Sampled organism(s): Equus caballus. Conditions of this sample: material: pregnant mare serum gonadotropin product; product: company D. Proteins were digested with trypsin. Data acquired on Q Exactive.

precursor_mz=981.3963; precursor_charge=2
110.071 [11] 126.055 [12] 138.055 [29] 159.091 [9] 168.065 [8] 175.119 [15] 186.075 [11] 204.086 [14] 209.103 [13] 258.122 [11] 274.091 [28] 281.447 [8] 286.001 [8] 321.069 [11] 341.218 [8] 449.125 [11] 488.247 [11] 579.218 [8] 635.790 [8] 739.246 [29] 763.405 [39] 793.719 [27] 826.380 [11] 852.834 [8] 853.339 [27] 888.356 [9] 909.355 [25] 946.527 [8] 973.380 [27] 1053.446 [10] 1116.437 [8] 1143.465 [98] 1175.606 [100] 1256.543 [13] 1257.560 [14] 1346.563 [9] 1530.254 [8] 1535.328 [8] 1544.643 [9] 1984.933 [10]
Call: WAC[+57.0215]C[+57.0215]QLPHAVC[+57.0215]C[+57.0215]EDR
Match probability: 0.99
Intensity explained: 36%; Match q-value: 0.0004; From protein: Progranulin (GRN, F7AB03)
Matched peaks: imm(H) = 110.071 | imm(W) = 159.091 | y1 = 175.119 | b2 = 258.122 | C[+57.0215]C[+57.0215]Q internal = 449.125 | y4 = 579.218 | y5 = 739.246 | y13^2 = 852.834 | y14^2 = 888.356 | y7 = 909.355 | b8 = 1053.446 | y9 = 1143.465 | y10 = 1256.543 | y12 = 1544.643